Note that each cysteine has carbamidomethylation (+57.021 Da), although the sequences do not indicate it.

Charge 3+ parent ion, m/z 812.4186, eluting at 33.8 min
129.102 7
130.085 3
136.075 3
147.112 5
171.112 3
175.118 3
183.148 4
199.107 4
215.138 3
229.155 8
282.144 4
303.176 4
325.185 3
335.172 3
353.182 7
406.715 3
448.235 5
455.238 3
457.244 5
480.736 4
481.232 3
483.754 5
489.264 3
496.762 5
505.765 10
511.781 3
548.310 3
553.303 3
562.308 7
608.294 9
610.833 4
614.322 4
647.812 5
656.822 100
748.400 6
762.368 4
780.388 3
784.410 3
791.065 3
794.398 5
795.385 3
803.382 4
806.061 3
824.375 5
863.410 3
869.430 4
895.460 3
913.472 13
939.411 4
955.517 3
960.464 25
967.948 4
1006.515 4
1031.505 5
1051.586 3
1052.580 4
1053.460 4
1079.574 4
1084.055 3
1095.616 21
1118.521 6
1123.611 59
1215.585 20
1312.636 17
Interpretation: TPSERQLTPLPPSAPTSADDNIK
Confidence: very strong, 99%
Error: -0.0 ppm; Intensity explained: 75%; Observed mass: 2434.234 Da
Annotation:
y1-H2O	129.102
y1-NH3	130.085
y1	147.112
a2	171.112
b2	199.107
int LT	215.138
int PPS	282.144
int PPSA	353.182
b7 2+	406.715
b8-H2O 2+	448.235
b8 2+	457.244
y9 2+	480.736
y4	489.264
b9-H2O 2+	496.762
b9 2+	505.765
b10-H2O 2+	553.303
b10 2+	562.308
y12 2+	608.294
b11 2+	610.833
y13-H2O 2+	647.812
y13 2+	656.822
y7	762.368
y8	863.410
b8-H2O	895.460
b8	913.472
y9	960.464
y10	1031.505
a10	1095.616
y11	1118.521
b10	1123.611
y12	1215.585
y13	1312.636

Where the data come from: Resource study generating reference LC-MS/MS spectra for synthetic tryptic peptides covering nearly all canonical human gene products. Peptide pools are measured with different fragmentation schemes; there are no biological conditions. Sample details: run type: standard. For these spectra the fragmentation method was HCD. These are synthetic peptides, not a digest.